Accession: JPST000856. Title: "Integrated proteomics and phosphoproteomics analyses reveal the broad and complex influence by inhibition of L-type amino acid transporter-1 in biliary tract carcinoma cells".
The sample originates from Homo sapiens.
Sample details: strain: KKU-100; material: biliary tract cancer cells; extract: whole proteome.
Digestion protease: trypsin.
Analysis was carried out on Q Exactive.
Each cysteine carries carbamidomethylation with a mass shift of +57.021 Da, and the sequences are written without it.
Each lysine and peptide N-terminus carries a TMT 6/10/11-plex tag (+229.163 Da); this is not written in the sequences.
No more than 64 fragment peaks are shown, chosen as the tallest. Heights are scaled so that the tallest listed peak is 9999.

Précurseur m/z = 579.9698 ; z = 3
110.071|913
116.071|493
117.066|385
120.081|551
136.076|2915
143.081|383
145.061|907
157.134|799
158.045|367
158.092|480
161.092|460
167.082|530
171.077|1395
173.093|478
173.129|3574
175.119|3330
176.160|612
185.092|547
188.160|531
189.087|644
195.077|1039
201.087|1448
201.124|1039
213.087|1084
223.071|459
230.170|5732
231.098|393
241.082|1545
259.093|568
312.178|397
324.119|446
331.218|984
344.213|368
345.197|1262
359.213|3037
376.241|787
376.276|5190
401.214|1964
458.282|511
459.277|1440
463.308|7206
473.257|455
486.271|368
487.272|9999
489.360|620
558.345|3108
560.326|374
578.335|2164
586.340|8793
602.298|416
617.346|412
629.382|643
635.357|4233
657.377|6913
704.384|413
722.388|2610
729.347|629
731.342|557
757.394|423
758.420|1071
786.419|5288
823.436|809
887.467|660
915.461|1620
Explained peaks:
m/z 376.28: y1 +K
m/z 463.31: y2 +S
m/z 578.34: y3 +D
m/z 635.36: y4 +G
m/z 722.39: y5 +S
m/z 823.44: y6 +T
m/z 359.21: b1 +E
m/z 487.27: b2 +Q
m/z 586.34: b3 +V
m/z 657.38: b4 +A
m/z 786.42: b5 +E
m/z 915.46: b6 +E
m/z 560.33: y3-H2O
m/z 617.35: y4-H2O
m/z 704.38: y5-H2O
m/z 331.22: a1
m/z 459.28: a2
m/z 558.35: a3
m/z 629.38: a4
m/z 758.42: a5
m/z 887.47: a6
m/z 117.07: internal SG-CO
m/z 145.06: internal SG
m/z 161.09: internal TS-CO
m/z 171.08: internal TS-H2O
m/z 173.09: internal AE-CO
m/z 189.09: internal TS
m/z 201.09: internal AE
m/z 213.09: internal ET-H2O
m/z 231.10: internal ET
m/z 241.08: internal EE-H2O
m/z 259.09: internal EE
m/z 230.17: tag ion
Top hit: EQVAEETSGDSK
Estimated confidence: 99%
Elemental formula: C66[13C]8H122N16[15N]2O29
Calculated monoisotopic mass: 1736.8834 Da
Precursor error: +2.4 ppm
Bond coverage: 11 of 11
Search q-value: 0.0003
Protein match: Replication factor C subunit 1 (RFC1, P35251)
Position in protein: 557-568
Taxon: Homo sapiens